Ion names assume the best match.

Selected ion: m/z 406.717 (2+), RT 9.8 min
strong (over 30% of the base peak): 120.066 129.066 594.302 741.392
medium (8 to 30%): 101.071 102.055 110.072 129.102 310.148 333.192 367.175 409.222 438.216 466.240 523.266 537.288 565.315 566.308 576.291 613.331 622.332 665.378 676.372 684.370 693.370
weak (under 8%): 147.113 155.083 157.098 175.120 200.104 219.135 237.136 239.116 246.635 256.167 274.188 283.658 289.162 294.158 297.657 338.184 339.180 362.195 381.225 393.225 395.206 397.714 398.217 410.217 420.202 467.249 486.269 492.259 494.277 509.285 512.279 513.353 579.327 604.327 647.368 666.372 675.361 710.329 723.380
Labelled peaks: y1 +T = 120.066, y2 +V = 219.135, y5 +HVG = 512.279, y6 +T = 613.331, y7 +A = 684.370, y8 +G = 741.392, b2 +AG = 129.066, b3 +A = 200.104, b5 +TH = 438.216, b6 +V = 537.288, b7 +G = 594.302, b7^2 = 297.657, b8 +V = 693.370, y1-18 = 102.055, y5-18 = 494.277, y8-18 = 723.380, y8-18^2 = 362.195, b5-18 = 420.202, b7-18 = 576.291, b8-18 = 675.361, b8-18^2 = 338.184, a2 = 101.071, a5 = 410.217, a6 = 509.285, a7 = 566.308, a8 = 665.378, precursor-18^2 = 397.714, internal VG-28 = 129.102, internal VG = 157.098, internal HV = 237.136, internal TH = 239.116, internal VGV = 256.167, internal HVG = 294.158, internal GATH = 367.175, internal HVGV = 393.225, internal THVG = 395.206, internal ATHV = 409.222, Imm-H = 110.072
Peptide candidates:
* AGATHVGVT: near certain
Mods: none | Formula: C34H57N11O12 | Theoretical neutral mass: 811.4188 Da | Intensity explained: 74% | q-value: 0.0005 | From protein: Homocitrate synthase NifV (SAMN02745219_02409, A0A1M6IT90) | Location: 225-233 | Observed mass: 811.419 Da | Cleavage: one end was not made by the enzyme | Order taken from the database: none

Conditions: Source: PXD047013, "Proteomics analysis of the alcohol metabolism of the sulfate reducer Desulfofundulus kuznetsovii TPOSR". The biological material was derived from Desulfofundulus sp. TPOSR. Experimental condition: strain: TPOSR (DSM 110707); genome: GCF_011393055.1; material: cells; treatment: lactate (20 mM) as electron donor; time: mid-exponential phase. Peptides were produced with trypsin as the protease. Which instrument and fragmentation? Orbitrap Exploris 480 and HCD.